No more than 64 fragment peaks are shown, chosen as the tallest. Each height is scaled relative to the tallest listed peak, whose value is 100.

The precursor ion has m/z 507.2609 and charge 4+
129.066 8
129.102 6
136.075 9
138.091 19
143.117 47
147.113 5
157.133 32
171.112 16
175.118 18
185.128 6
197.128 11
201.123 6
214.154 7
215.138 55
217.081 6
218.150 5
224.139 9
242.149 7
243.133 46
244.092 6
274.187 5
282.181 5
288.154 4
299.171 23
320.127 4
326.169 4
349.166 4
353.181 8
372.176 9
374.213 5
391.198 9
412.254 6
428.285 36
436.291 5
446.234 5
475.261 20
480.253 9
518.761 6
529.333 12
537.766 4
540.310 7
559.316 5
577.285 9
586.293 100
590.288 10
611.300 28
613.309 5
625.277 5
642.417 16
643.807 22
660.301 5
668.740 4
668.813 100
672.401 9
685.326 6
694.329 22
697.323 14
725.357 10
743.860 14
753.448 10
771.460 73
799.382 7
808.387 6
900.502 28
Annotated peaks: 143.117: a2 | 171.112: b2 | 175.118: y1 | 299.171: b3 | 374.213: y3 | 391.198: y10³⁺ | 412.254: b4 | 475.261: y4 | 480.253: y8²⁺ | 537.766: y9²⁺ | 540.310: b5 | 577.285: y10-H2O²⁺ | 586.293: y10²⁺ | 590.288: y5 | 643.807: y11²⁺ | 685.326: y12-H2O²⁺ | 694.329: y12²⁺ | 697.323: int. PDRNVD | 743.860: y13²⁺ | 799.382: y14-NH3²⁺
Top candidate: GIQLQVTDPDRNVDTAQR
ID confidence: almost certain
Alternative assignments: n/a
Modifications: none | Precursor mass error: -4.7 ppm | Matched intensity: 36% | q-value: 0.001 | Neutral mass: 2025.014 Da

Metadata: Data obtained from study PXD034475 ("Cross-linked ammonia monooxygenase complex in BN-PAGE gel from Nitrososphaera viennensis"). Source species: Nitrososphaera viennensis EN76. The sample was digested using trypsin. Acquisition: HCD on Q Exactive HF.